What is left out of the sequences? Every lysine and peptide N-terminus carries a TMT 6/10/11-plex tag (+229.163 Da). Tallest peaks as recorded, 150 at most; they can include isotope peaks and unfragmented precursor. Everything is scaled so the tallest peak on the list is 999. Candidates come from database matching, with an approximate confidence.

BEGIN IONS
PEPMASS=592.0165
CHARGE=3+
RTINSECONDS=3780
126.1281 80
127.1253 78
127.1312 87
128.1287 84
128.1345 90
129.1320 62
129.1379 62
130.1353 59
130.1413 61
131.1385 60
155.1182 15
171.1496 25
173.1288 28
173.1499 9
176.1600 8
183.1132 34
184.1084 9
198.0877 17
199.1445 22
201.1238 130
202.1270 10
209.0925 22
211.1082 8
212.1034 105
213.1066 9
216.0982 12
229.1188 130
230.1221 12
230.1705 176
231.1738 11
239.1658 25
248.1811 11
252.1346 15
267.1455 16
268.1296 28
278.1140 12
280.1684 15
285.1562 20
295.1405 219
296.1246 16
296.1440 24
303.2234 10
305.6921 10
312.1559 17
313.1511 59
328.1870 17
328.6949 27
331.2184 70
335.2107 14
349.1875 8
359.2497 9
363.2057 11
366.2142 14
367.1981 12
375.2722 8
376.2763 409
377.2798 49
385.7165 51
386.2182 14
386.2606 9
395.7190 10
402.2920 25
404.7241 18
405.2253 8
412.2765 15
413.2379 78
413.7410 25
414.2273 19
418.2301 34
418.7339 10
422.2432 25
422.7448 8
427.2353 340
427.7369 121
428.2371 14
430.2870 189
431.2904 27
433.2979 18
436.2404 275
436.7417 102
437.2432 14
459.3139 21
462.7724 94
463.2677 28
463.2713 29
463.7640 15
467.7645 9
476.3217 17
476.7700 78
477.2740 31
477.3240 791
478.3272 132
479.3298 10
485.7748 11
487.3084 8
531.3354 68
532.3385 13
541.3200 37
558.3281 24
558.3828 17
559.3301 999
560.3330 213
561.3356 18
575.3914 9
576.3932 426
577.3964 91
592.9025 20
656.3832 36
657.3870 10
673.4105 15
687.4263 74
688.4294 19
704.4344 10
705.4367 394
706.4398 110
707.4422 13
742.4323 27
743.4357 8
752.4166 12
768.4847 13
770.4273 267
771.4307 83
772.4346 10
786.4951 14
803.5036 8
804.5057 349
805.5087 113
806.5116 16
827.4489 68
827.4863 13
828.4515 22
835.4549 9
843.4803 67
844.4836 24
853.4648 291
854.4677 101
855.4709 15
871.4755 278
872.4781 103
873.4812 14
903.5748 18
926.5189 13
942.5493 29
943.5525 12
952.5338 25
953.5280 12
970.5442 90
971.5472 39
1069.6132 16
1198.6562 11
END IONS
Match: TVEPNTVVEVTK (0.99)
Modifications: only the fixed ones
Monoisotopic mass: 1773.0290 Da
Precursor mass error: -0.7 ppm
Bond coverage: 11 of 11
Taxon: Drosophila melanogaster
Residues the ladder does not order: none
Assigned peaks:
mz,ion
376.2763,y1
477.3240,y2
239.1658,y2^2
576.3932,y3
705.4367,y4
804.5057,y5
903.5748,y6
331.2184,b1
430.2870,b2
559.3301,b3
656.3832,b4
770.4273,b5
871.4755,b6
970.5442,b7
1069.6132,b8
1198.6562,b9
359.2497,y1-NH3
459.3139,y2-H2O
558.3828,y3-H2O
687.4263,y4-H2O
786.4951,y5-H2O
412.2765,b2-H2O
541.3200,b3-H2O
752.4166,b5-H2O
853.4648,b6-H2O
952.5338,b7-H2O
303.2234,a1
402.2920,a2
531.3354,a3
742.4323,a5
843.4803,a6
942.5493,a7
171.1496,int(VV-CO)
173.1288,int(TV-CO)
183.1132,int(TV-H2O)
184.1084,int(PN-CO)
198.0877,int(NT-H2O)
199.1445,int(VV)
201.1238,int(TV)
211.1082,int(VE-H2O)
212.1034,int(PN)
216.0982,int(NT)
229.1188,int(VE)
295.1405,int(PNT-H2O)
313.1511,int(PNT)
328.1870,int(VVE)
230.1705,cleaved tag
126.1281,tag reporter
127.1253,tag reporter
127.1312,tag reporter
128.1287,tag reporter
128.1345,tag reporter
129.1320,tag reporter
129.1379,tag reporter
130.1353,tag reporter
130.1413,tag reporter
131.1385,tag reporter
202.1270,int(TV)+i
213.1066,int(PN)+i
230.1221,int(VE)+i
231.1738,cleaved tag+i
296.1440,int(PNT-H2O)+i
377.2798,y1+i
431.2904,b2+i
478.3272,y2+i
479.3298,y2+2i
532.3385,a3+i
560.3330,b3+i
561.3356,b3+2i
577.3964,y3+i
657.3870,b4+i
688.4294,y4-H2O+i
706.4398,y4+i
707.4422,y4+2i
743.4357,a5+i
771.4307,b5+i
772.4346,b5+2i
805.5087,y5+i
806.5116,y5+2i
844.4836,a6+i
854.4677,b6-H2O+i
855.4709,b6-H2O+2i
872.4781,b6+i
873.4812,b6+2i
943.5525,a7+i
971.5472,b7+i

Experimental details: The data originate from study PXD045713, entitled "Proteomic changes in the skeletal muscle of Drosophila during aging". Biological source: Drosophila melanogaster. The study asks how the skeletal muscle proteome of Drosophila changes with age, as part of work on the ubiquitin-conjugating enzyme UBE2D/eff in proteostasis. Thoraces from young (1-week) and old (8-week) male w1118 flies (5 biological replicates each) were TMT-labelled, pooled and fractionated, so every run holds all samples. Experimental condition: run type: fraction series; strain: w1118; material: thorax (skeletal muscle), male; mixed conditions: age 1 week and 8 weeks; fraction: 12. Proteolysis: trypsin. Spectra were acquired by HCD fragmentation; the instrument was Orbitrap Fusion.